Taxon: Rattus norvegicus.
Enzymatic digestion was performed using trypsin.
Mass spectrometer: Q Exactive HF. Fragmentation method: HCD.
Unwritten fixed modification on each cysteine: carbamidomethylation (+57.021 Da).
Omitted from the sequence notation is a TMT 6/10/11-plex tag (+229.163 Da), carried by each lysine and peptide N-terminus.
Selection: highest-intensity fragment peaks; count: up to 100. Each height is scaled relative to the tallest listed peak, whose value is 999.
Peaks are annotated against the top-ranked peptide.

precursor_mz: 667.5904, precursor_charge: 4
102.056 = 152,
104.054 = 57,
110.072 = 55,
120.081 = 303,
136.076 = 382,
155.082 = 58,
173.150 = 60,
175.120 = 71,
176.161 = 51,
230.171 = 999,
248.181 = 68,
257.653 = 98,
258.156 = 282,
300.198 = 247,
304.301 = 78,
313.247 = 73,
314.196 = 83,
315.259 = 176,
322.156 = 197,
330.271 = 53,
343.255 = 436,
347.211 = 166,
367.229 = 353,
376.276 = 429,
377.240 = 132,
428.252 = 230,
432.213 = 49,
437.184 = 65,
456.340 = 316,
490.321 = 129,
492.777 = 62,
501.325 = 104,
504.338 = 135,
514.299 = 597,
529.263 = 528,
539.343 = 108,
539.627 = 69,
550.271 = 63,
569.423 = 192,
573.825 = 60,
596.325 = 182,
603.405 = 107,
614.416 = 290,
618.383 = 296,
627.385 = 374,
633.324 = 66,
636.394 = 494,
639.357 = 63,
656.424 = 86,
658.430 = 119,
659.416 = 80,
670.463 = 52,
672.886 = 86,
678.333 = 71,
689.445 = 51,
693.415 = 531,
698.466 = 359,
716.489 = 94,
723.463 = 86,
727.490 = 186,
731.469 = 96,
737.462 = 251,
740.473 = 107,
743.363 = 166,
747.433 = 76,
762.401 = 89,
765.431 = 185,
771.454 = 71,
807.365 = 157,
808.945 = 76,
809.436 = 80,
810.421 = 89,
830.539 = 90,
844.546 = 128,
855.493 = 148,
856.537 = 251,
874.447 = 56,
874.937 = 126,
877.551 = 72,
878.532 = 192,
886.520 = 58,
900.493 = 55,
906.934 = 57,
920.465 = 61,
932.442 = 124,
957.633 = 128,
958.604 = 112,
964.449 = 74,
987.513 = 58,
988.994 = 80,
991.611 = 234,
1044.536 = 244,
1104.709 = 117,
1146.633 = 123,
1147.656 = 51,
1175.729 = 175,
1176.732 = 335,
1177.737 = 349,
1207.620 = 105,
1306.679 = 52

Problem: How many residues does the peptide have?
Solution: 17 residues.

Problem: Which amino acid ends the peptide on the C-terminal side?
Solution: Arginine, written R.

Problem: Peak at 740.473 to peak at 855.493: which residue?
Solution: The gap is 115.020, which matches aspartate (D), residue mass 115.027.

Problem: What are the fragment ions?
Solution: [(102.056, "imm(E)"), (104.054, "imm(M)"), (110.072, "imm(H)"), (120.081, "imm(F)"), (175.120, "y1"), (230.171, "cleaved tag"), (257.653, "b2++"), (258.156, "y2-CH4SO"), (314.196, "b3++"), (322.156, "y2"), (367.229, "b1"), (428.252, "b5++"), (437.184, "y3"), (492.777, "b6++"), (514.299, "b2"), (539.627, "b9+++"), (550.271, "y4"), (627.385, "b3"), (633.324, "internal CDK"), (678.333, "y5"), (740.473, "b4"), (762.401, "y10++"), (807.365, "y6"), (808.945, "b9++"), (855.493, "b5"), (874.447, "b10++"), (874.937, "y12-CH4SO++"), (906.934, "y12++"), (920.465, "y7"), (932.442, "y13-CH4SO++"), (964.449, "y13++")]

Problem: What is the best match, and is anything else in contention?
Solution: HFILDECDKMLEQLDM(ox)R
Probability: 99%
Runners-up: n/a